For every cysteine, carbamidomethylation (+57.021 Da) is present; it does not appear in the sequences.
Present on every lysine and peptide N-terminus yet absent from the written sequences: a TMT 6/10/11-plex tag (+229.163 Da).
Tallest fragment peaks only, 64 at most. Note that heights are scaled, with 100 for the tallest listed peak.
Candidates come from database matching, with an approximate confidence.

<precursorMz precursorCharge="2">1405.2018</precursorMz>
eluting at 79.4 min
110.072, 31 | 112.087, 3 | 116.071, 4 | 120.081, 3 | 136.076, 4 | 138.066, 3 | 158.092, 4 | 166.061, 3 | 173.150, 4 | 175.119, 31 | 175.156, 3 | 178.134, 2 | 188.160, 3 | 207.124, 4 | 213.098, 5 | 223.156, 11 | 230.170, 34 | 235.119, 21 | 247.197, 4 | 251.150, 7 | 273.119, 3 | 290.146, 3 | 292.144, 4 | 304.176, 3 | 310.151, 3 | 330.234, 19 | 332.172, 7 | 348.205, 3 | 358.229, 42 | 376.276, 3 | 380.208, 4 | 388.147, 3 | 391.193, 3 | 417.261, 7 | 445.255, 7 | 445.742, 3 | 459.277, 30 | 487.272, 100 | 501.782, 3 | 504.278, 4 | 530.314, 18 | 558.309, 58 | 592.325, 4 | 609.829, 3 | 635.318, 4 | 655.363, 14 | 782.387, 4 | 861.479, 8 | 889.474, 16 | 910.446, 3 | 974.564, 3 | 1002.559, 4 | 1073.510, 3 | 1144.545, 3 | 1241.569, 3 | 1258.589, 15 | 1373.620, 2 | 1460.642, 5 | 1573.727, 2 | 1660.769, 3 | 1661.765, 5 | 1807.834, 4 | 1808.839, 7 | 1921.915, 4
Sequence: QEAPPHIFSISDNAYQFMLTDR
Probability: 0.99
Next best: n/a
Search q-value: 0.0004
Identified fragments:
mz,ion
110.072,immonium H
112.087,immonium R-NH3
120.081,immonium F
136.076,immonium Y
158.092,y1-NH3
175.119,y1
207.124,PH-CO internal
223.156,HI-CO internal
230.170,tag ion
235.119,PH internal
251.150,HI internal
273.119,y2-NH3
290.146,y2
330.234,a1
332.172,PPH internal
348.205,PHI internal
358.229,b1
388.147,SDNA internal
391.193,y3
445.255,PPHI internal
459.277,a2
487.272,b2
504.278,y4
530.314,a3
558.309,b3
592.325,PPHIF internal
635.318,y5
655.363,b4
782.387,y6
861.479,a6
889.474,b6
910.446,y7
974.564,a7
1002.559,b7
1073.510,y8
1144.545,y9
1241.569,y10-NH3
1258.589,y10
1373.620,y11
1460.642,y12
1573.727,y13
1660.769,y14
1661.765,y14 isotope
1807.834,y15
1808.839,y15 isotope

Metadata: Organism of origin: Mus musculus. Recorded for this sample: material: skeletal muscle. Cleavage enzyme: trypsin. The instrument used was Q Exactive HF.